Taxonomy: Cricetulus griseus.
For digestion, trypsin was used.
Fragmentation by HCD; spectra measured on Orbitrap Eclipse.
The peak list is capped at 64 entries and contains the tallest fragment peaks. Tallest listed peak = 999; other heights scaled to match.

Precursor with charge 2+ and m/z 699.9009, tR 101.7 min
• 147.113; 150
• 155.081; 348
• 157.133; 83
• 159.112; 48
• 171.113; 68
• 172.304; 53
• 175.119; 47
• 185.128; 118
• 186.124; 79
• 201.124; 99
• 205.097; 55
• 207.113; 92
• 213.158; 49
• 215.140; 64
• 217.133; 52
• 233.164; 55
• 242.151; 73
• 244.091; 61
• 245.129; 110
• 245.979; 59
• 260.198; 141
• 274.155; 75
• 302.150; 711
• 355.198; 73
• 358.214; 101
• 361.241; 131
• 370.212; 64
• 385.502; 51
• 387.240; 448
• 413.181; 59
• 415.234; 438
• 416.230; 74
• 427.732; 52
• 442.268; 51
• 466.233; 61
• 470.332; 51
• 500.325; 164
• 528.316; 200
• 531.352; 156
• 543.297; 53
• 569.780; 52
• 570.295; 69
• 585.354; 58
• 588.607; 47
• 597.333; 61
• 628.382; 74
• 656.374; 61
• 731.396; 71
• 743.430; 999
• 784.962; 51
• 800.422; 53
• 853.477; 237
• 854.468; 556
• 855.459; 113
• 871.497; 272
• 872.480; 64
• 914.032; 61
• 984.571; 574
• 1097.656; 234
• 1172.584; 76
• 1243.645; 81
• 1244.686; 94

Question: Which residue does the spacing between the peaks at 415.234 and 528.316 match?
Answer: The observed gap, 113.082, agrees with the residue mass of leucine or isoleucine (L/I), 113.084.

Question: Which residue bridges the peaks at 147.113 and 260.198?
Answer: The step is 113.085; leucine or isoleucine (L/I) has residue mass 113.084 and matches it.

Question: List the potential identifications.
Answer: GPFLIQPDGITLK
P(correct): 0.99

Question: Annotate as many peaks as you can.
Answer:
743.430	y(7)
302.150	b(3)
984.571	y(9)
854.468	y(8)-NH3
387.240	a(4)
415.234	b(4)
155.081	b(2)
871.497	y(8)
853.477	y(8)-H2O
1097.656	y(10)
528.316	b(5)
500.325	a(5)
531.352	y(5)
147.113	y(1)
260.198	y(2)
361.241	y(3)
245.129	PF internal
358.214	PFL internal
274.155	a(3)
628.382	a(6)
242.151	IQ internal
171.113	GI internal
215.140	IT internal
656.374	b(6)
427.732	y(8)-NH3++
217.133	PF-CO internal

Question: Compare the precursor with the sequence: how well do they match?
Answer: The theoretical value, m/z 699.9032, yields a relative error of -3.3 ppm.

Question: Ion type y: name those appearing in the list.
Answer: y1, y2, y3, y5, y7, y8, y9 and y10.

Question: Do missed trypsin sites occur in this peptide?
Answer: The peptide contains none.

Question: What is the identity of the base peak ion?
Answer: What appears at m/z 743.430 is y(7), namely the last 7 residues (PDGITLK), charge 1+.